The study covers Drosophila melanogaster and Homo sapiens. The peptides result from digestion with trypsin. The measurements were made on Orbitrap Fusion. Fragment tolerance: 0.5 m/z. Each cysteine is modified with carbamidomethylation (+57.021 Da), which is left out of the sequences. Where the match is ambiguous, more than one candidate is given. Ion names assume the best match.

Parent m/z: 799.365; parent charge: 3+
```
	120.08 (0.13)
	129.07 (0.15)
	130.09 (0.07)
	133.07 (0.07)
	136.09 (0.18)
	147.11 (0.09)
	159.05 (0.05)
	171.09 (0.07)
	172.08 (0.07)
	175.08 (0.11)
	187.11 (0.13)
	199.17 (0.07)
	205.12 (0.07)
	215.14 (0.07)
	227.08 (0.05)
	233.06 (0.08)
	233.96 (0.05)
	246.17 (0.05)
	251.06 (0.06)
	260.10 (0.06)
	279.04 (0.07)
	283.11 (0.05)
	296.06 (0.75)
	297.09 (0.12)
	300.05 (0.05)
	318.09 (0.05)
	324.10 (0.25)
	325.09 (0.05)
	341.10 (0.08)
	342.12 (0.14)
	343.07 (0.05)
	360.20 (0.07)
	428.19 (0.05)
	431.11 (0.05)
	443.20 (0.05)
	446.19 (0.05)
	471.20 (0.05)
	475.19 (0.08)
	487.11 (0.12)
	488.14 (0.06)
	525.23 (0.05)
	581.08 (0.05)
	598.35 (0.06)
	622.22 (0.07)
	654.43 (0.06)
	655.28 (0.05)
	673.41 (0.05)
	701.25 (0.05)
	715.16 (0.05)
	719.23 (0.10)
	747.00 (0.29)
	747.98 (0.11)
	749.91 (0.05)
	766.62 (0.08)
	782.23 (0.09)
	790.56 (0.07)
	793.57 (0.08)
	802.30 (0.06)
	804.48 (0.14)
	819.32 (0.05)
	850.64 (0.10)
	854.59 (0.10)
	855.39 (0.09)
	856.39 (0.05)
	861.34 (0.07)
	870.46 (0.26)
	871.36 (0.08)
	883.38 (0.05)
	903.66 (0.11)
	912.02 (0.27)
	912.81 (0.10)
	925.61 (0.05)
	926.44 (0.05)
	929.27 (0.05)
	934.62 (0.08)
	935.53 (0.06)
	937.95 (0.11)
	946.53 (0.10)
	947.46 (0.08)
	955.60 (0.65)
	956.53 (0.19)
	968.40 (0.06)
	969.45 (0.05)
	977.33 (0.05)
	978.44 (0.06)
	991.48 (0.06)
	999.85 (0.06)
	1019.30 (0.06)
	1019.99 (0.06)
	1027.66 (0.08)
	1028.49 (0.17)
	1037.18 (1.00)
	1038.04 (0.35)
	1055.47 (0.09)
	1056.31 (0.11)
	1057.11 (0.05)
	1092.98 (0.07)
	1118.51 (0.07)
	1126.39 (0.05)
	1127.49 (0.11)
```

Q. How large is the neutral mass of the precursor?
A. The m/z less the proton mass (1.00728), all multiplied by 3, is 2395.073 Da.

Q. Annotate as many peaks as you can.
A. 133.07 a1, 136.09 imm. Y, 175.08 y1, 296.06 a2, 324.10 b2, 428.19 y3-H2O, 446.19 y3, 487.11 b3, 598.35 y10++, 701.25 y6-H2O, 719.23 y6, 747.00 y13++, 782.23 b13++, 804.48 y14++, 912.02 y16++, 946.53 y17-H2O++, 955.60 y17++, 1037.18 y18++, 1118.51 y19++

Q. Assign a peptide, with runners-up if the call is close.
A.
1. CYYSNTDAIIYVVDSADRDR	confident, 99%

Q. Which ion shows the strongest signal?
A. The ion y18++ accounts for m/z 1037.18: the last 18 residues (YSNTDAIIYVVDSADRDR), charge 2+.